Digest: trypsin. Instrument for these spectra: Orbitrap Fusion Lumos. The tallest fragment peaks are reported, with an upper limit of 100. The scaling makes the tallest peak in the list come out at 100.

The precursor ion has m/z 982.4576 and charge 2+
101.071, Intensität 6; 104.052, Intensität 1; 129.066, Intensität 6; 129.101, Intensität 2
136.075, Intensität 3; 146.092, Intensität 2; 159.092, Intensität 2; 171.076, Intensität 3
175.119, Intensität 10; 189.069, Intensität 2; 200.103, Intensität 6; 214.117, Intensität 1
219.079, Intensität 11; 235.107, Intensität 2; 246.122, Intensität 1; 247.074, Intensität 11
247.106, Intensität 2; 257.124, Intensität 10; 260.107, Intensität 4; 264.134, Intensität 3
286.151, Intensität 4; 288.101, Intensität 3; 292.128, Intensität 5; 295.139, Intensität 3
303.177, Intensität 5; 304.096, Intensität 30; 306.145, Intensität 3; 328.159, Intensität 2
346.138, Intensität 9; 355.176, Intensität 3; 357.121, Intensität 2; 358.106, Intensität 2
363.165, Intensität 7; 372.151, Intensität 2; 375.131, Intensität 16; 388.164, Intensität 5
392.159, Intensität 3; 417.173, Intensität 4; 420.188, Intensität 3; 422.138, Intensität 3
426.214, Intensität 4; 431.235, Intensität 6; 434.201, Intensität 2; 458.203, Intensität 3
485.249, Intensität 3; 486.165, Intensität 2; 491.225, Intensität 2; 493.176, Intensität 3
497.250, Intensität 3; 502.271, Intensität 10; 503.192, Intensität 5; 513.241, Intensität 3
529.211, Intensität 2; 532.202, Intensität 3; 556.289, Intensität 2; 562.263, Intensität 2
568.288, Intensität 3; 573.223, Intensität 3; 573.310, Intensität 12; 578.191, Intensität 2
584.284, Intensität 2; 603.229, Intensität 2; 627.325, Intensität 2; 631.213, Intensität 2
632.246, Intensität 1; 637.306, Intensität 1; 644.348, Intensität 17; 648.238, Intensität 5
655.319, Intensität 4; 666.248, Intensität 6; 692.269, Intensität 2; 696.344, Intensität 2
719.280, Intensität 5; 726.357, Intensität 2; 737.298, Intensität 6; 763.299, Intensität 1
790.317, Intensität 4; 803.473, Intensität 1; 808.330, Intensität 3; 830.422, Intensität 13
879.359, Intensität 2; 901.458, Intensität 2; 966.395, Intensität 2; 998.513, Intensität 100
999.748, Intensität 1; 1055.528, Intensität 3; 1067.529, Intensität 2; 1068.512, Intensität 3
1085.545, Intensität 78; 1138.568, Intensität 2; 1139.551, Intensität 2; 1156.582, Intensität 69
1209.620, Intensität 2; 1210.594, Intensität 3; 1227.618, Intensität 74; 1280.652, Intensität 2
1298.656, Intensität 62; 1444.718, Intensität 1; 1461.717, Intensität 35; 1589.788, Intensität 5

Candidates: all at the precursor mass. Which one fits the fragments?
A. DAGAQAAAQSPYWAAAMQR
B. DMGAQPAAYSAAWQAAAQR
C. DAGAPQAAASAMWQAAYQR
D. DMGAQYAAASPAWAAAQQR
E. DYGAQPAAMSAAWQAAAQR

DMGAQYAAASPAWAAAQQR, choice D.

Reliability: confident, 99%
Explained peaks: imm. Q (101.07), imm. M (104.05), int GA (129.07), imm. Y (136.08), imm. W (159.09), y1 (175.12), int MG (189.07), int AQ (200.10), int AAA (214.12), a2 (219.08), int YA (235.11), b2 (247.07), int QQ (257.12), int MGA (260.11), int QY-CO (264.13), y2-NH3 (286.15), int QY (292.13), y2 (303.18), b3 (304.10), int YAA (306.15), int AQQ (328.16), int PAW (355.18), b4-H2O (357.12), int AQY (363.17), b4 (375.13), int MGAQ (388.16), int GAQY (420.19), int PAWA (426.21), y3 (431.24), int AQYA (434.20), y4-NH3 (485.25), b5-NH3 (486.17), int PAWAA (497.25), y4 (502.27), b5 (503.19), y5-NH3 (556.29), int PAWAAA (568.29), y5 (573.31), y6-NH3 (627.33), y6 (644.35), b6-H2O (648.24), b6 (666.25), b7-H2O (719.28), b7 (737.30), b8-H2O (790.32), b8 (808.33), y7 (830.42), b9 (879.36), y8 (901.46), b10 (966.40), y9 (998.51), y10-H2O (1067.53), y10-NH3 (1068.51), y10 (1085.55), y11-H2O (1138.57), y11-NH3 (1139.55), y11 (1156.58), y12-H2O (1209.62), y12-NH3 (1210.59), y12 (1227.62), y13-H2O (1280.65), y13 (1298.66), y14 (1461.72), y15 (1589.79)